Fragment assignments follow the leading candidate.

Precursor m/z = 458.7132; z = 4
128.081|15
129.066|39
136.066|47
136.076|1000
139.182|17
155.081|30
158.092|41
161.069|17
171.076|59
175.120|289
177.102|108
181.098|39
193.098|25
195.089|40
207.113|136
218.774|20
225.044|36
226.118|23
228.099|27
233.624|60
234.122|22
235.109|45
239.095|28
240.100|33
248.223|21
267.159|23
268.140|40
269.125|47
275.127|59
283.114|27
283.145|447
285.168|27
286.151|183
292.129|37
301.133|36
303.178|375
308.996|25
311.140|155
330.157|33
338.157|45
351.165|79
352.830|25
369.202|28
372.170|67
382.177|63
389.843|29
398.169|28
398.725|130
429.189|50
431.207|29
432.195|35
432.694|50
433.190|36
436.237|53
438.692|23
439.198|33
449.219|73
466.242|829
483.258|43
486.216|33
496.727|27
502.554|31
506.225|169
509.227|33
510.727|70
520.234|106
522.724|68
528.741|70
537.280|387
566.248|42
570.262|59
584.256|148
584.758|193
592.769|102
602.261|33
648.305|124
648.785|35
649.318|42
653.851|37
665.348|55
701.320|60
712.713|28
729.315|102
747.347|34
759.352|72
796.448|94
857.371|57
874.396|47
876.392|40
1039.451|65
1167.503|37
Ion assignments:
175.120 → y1 +R
303.178 → y2 +Q
466.242 → y3 +Y
233.624 → y3^2
537.280 → y4 +A
311.140 → b2 +FY
382.177 → b3 +A
438.692 → b7^2
1039.451 → b8 +Y
1167.503 → b9 +Q
584.256 → b9^2
389.843 → b9^3
158.092 → y1-NH3
285.168 → y2-H2O
286.151 → y2-NH3
449.219 → y3-NH3
283.145 → a2
195.089 → int HG
207.113 → int YA-CO
235.109 → int YA
275.127 → int HH
292.129 → int YQ
301.133 → int YH
372.170 → int AYH
398.169 → int YAY
509.227 → int AYHH
136.076 → imm(Y)
584.758 → b9^2 isotope
Candidate peptides:
#1 FYAYHHGYQQAYQR (confident)
Molecular formula: C86H110N24O22
Calculated monoisotopic mass: 1830.8227 Da
Error: +0.6 ppm
Matched intensity: 61%
Precursor neutral mass: 1830.824 Da

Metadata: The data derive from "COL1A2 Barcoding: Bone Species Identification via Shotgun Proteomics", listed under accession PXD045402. Proteins were proteolysed with trypsin. Instrument = Q Exactive; fragmentation = HCD.